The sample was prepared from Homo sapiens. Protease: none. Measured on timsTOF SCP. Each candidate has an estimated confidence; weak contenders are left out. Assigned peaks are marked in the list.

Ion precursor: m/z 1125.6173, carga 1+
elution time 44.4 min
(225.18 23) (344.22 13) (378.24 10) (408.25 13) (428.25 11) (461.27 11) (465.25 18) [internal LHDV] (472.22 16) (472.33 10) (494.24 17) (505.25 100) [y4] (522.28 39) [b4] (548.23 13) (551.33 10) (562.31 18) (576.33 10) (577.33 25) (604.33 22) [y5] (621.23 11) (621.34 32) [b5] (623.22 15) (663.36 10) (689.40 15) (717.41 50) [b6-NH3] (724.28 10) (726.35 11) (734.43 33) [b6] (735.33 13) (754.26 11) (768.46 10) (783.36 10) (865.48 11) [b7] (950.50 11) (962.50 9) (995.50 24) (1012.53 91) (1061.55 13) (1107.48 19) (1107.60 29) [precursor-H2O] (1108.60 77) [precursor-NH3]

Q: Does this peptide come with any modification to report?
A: No modifications to list.

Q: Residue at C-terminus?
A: Leucine or isoleucine, written L/I.

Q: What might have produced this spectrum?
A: RLHDVLMEL - 99%

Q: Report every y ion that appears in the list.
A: y4 and y5.

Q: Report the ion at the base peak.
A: The peak at m/z 505.25 belongs to y4, i.e. the last 4 residues (LMEL), charge 1+.

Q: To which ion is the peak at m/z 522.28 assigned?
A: The peak at m/z 522.28 belongs to b4, i.e. the first 4 residues (RLHD), charge 1+.